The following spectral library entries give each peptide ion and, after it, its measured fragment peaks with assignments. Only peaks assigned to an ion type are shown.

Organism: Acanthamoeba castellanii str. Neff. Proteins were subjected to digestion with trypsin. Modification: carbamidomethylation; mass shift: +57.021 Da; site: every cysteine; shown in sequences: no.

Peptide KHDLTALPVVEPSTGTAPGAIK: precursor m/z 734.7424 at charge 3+
102.055   19 (immonium E)
110.072   16 (immonium H)
129.103   33 (y1-H2O)
130.087   10 (y1-NH3)
147.113   17 (y1)
485.309   27 (y5)
714.421   12 (y8)
779.441   32 (b7)
815.452   11 (y9)
876.492   24 (b8)
902.486   11 (y10)
911.502   10 (y19++)
963.490   15 (b20-NH3++)
975.568   30 (b9)
999.547   100 (y11)
1074.623   12 (b10)
1203.678   20 (b11)
Assignment confidence: 0.98